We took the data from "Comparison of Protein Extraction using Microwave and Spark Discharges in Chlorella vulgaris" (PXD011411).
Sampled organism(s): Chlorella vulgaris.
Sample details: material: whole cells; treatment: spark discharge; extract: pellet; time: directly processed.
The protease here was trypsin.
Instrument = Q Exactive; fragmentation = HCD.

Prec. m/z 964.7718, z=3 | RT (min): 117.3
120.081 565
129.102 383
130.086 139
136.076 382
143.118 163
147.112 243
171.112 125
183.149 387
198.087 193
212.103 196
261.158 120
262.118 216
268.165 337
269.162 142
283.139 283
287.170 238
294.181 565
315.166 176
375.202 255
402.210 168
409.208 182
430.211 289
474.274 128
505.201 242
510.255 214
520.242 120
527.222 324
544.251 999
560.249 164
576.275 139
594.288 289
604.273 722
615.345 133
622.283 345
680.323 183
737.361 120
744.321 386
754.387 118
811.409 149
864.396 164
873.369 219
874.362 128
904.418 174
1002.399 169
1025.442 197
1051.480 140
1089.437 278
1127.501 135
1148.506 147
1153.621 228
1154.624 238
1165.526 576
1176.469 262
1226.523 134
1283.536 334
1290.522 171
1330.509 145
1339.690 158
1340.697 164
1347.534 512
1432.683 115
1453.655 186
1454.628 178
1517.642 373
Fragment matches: 120.081 Imm-F | 129.102 y1-H2O+ | 130.086 y1-NH3+ | 136.076 Imm-Y | 143.118 internal-LG-CO | 147.112 y1+ | 171.112 internal-LG | 198.087 b3-H2O+ | 212.103 internal-NP | 262.118 internal-FN | 268.165 internal-PLG | 283.139 internal-PGGA | 287.170 a4+ | 294.181 y2+ | 315.166 b4+ | 409.208 y3+ | 430.211 internal-AFNP | 510.255 y4+ | 544.251 internal-PGGAFN | 594.288 a7+ | 604.273 b7-H2O+ | 622.283 b7+ | 680.323 y6-CH4SO+ | 744.321 y6+ | 864.396 y16++ | 873.369 y7+ | 904.418 b11+ | 1002.399 y8+ | 1025.442 y9-CH4SO+ | 1051.480 b12+ | 1089.437 y9+ | 1127.501 y22-NH3++ | 1148.506 b13-NH3+ | 1165.526 b13+ | 1176.469 y10+ | 1226.523 y11-CH4SO+ | 1283.536 y12-CH4SO+ | 1290.522 y11+ | 1330.509 y12-NH3+ | 1347.534 y12+ | 1432.683 b16+ | 1517.642 y14+
Sequences that fit:
1. GTGVSGYPGGAFNPLGLGNSSEESM[+15.9949]TDFK, 0.99
Modifications: oxidation on M25
Monoisotopic mass: 2891.2920 Da
Precursor error: +0.6 ppm
Intensity explained: 75%
Backbone bonds with an ion: 18 of 28
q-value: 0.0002
Taxon: Chlorella vulgaris
Precursor neutral mass: 2891.294 Da
Order not fixed by the main ion series: G1-V4, S5-Y7, P8-A11, P14-L15, S24-M25